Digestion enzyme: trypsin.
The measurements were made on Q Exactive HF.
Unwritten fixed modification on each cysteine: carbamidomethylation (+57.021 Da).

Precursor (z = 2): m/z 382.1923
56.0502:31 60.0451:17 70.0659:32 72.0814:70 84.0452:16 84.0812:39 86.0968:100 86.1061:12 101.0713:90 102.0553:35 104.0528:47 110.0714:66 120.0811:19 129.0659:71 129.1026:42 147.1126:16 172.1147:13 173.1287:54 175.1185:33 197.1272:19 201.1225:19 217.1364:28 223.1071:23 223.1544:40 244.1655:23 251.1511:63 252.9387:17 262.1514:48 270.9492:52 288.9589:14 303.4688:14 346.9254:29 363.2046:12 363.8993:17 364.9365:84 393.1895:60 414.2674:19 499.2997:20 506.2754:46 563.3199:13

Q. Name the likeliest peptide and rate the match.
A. {"GAEIMSR": "99%"}

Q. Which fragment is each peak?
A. {"Imm-L/I": 86.0968, "a2": 101.0713, "b2": 129.0659, "y3": 393.1895, "y2": 262.1514, "Imm-M": 104.0528, "y4": 506.2754, "Imm-E": 102.0553, "y1": 175.1185, "Imm-S": 60.0451, "Imm-E-H2O": 84.0452}

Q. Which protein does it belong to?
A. GltT (BATR1942_02725, A0ABN3Z761), residues 412 to 418.

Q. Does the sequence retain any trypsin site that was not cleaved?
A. Zero missed sites.

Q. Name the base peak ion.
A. m/z: 86.0968 | Ion: Imm-L/I | Description: the immonium ion of leucine or isoleucine